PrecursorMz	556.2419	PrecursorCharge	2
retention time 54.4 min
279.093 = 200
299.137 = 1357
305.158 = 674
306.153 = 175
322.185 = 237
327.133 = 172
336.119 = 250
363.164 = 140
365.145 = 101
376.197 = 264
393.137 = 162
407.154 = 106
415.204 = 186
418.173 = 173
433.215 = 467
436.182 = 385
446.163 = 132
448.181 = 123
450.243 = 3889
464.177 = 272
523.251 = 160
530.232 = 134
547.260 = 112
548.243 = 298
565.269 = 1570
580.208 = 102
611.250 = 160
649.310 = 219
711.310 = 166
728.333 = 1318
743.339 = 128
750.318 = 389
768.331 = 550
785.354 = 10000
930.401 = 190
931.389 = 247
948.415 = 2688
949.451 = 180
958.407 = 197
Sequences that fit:
1) YYGYDGAFR - 0.99
Molecular formula: C53H66N12O15 | Calculated monoisotopic mass: 1110.4771 Da | Precursor error: -7.0 ppm | Matched intensity: 87% | Bond coverage: 6 of 8 | Neutral mass: 1110.469 Da
Peak assignments: y_7 785.354, y_4 450.243, y_8 948.415, y_5 565.269, a_2 299.137, y_6 728.333, y_2-NH3 305.158, y_7-NH3 768.331, y_4-NH3 433.215, y_5-NH3 548.243, y_3-NH3 376.197, internal-GYD 336.119, y_8-NH3 931.389, y_2 322.185, y_8-H2O 930.401, b_2 327.133, y_6-NH3 711.310, internal-GYDG 393.137, y_5-H2O 547.260, internal-YDGA 407.154

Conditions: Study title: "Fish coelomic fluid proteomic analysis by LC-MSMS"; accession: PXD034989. Digested with trypsin. Instrument for these spectra: timsTOF Pro.